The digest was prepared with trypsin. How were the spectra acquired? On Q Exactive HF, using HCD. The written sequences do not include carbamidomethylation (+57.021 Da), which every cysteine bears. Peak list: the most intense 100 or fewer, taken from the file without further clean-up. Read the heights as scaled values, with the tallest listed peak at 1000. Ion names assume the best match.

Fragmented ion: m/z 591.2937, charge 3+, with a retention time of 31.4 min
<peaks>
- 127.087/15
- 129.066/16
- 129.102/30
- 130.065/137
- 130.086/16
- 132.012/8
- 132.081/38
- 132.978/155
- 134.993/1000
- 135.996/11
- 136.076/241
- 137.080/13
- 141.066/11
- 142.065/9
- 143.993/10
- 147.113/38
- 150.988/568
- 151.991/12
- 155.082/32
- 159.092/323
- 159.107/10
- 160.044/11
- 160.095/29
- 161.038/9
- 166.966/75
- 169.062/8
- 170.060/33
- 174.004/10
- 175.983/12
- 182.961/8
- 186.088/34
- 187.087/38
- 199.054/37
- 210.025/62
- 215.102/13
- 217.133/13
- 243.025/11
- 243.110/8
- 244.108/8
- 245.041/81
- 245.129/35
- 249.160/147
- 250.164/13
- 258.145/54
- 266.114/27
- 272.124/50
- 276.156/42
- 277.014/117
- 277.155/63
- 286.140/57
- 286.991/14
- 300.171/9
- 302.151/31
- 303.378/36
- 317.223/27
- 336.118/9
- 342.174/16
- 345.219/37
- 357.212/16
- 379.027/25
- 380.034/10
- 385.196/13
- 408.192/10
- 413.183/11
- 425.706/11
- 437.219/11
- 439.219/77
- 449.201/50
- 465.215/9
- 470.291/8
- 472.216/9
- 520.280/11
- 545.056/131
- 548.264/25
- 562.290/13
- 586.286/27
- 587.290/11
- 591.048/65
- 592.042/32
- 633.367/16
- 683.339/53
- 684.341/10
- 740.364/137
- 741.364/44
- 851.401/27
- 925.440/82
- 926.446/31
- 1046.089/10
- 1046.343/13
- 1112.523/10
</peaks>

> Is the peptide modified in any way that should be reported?
The answer is no.

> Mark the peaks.
m/z 147.11: y1 +K
m/z 276.16: y2 +E
m/z 439.22: y3 +Y
m/z 586.29: y4 +F
m/z 683.34: y5 +P
m/z 342.17: y5^2
m/z 740.36: y6 +G
m/z 925.44: y8 +GQ
m/z 277.16: b2 +YL
m/z 129.10: y1-H2O
m/z 130.09: y1-NH3
m/z 258.15: y2-H2O
m/z 851.40: y7-NH3
m/z 425.71: y7-H2O^2
m/z 249.16: a2
m/z 243.11: internal-GQG
m/z 272.12: internal-VDG
m/z 286.14: internal-DGL
m/z 302.15: internal-GPF
m/z 408.19: internal-PFY
m/z 465.22: internal-GPFY
m/z 472.22: internal-DGLW
m/z 136.08: imm(Y)
m/z 159.09: imm(W)
m/z 137.08: imm(Y) M+1
m/z 160.10: imm(W) M+1
m/z 250.16: a2 M+1
m/z 587.29: y4 M+1
m/z 684.34: y5 M+1
m/z 741.36: y6 M+1
m/z 926.45: y8 M+1

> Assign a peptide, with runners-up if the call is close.
YLVDGLWGQGPFYEK
ID confidence: 99%
Close rivals: none close

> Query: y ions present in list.
y1, y2, y3, y4, y5, y6 and y8.

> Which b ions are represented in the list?
b2.

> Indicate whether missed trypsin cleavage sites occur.
None.